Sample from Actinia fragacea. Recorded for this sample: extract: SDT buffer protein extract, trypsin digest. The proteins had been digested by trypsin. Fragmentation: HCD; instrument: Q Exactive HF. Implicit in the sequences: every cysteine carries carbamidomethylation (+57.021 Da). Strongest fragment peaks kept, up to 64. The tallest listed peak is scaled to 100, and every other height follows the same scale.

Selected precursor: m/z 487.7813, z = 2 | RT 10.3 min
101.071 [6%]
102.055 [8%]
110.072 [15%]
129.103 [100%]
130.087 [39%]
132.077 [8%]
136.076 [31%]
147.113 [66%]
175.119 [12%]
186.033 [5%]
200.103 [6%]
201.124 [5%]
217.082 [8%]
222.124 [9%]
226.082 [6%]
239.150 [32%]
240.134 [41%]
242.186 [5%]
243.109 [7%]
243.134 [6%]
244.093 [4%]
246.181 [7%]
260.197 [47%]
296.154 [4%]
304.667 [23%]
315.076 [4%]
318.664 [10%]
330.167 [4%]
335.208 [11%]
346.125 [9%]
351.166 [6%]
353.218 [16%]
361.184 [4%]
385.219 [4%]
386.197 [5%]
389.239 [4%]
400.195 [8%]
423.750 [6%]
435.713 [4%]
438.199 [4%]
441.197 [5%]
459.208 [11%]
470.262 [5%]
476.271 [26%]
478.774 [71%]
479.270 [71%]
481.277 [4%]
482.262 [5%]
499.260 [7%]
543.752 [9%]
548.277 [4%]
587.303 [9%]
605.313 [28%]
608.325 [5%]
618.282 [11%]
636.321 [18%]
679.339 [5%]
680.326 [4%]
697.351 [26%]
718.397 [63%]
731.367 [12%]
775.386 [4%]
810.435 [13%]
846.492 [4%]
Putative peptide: QKLESEIK (prob. 0.99)
Mods: none
Chemical formula: C42H75N11O15
Calculated monoisotopic mass: 973.5444 Da
Error: +3.7 ppm
Intensity explained: 71%
Precursor neutral mass: 973.548 Da
Stretches of unproven order: none
Matched peaks:
a1+	101.071
E immonium	102.055
y1-H2O+	129.103
y1-NH3+	130.087
y1+	147.113
internal ES	217.082
b2-H2O+	239.150
b2-NH3+	240.134
y2-H2O+	242.186
internal LE	243.134
y2+	260.197
internal LES	330.167
internal ESE	346.125
b3-NH3+	353.218
y3+	389.239
y7++	423.750
internal LESE	459.208
y4+	476.271
p-H2O++	478.774
p-NH3++	479.270
b4-H2O+	481.277
b4-NH3+	482.262
y5-H2O+	587.303
y5+	605.313
b6-H2O+	697.351
y6+	718.397
b7-H2O+	810.435
y7+	846.492